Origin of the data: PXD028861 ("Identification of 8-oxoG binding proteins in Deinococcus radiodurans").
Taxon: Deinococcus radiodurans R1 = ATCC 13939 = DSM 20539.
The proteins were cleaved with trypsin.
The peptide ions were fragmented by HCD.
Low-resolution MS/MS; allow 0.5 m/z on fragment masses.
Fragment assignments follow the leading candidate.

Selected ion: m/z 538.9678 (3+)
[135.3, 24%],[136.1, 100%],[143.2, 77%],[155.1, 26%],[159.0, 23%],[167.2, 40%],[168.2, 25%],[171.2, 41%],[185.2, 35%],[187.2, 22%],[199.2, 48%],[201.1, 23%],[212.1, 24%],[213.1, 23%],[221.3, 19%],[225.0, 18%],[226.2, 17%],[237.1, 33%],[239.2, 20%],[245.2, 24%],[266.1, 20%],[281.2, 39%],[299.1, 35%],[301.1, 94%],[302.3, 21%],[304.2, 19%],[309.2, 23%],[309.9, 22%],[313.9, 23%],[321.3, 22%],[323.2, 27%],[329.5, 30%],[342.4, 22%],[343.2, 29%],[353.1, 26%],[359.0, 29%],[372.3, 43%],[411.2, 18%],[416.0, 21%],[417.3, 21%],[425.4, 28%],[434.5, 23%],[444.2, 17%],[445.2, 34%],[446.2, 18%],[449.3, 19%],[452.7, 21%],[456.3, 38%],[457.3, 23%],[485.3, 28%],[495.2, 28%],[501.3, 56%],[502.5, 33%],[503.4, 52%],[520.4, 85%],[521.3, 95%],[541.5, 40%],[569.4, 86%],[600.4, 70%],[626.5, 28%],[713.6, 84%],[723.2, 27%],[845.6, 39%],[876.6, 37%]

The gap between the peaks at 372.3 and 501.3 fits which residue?
With a residue mass of 129.0, glutamate (E) matches the gap of 129.0.

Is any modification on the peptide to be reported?
None.

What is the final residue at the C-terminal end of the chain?
It is lysine (K).

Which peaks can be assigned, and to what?
301.1 -> y3 +GPK, 372.3 -> y4 +A, 501.3 -> y5 +E, 600.4 -> y6 +V, 713.6 -> y7 +L, 876.6 -> y8 +Y, 723.2 -> y13²⁺, 171.2 -> b2 +GL, 226.2 -> y2-H2O, 143.2 -> a2, 136.1 -> Imm-Y

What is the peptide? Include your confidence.
GLPPFNIYLVEAGPK (99%)

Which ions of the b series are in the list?
b2.

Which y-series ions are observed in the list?
y3, y4, y5, y6, y7, y8 and y13.